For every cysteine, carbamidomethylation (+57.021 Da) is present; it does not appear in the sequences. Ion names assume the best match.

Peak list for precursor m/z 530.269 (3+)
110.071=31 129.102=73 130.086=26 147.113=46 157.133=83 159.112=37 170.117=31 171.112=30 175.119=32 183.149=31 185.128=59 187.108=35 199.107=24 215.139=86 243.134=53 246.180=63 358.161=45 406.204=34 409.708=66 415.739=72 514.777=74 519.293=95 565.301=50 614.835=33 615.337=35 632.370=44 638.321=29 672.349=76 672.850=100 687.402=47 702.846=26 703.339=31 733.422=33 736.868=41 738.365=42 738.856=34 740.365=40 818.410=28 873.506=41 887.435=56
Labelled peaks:
147.113	y1
246.180	y2
740.365	y6
887.435	y7
638.321	y11++
702.846	y12++
738.365	y13++
185.128	b2
129.102	y1-H2O
130.086	y1-NH3
157.133	a2
110.071	imm H
Candidate peptides:
1. LAETSTVFHQNDVK: 99%
Calculated monoisotopic mass: 1587.7893 Da | Share of listed intensity explained: 30% | From protein: Transmembrane protein 70, mitochondrial (TMEM70, Q9BUB7) | Location: 188-201 | Measured neutral mass: 1587.785 Da | Stretches of unproven order: T4-V7, H9-D12

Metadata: Source species: Homo sapiens. Fragmentation mode: HCD.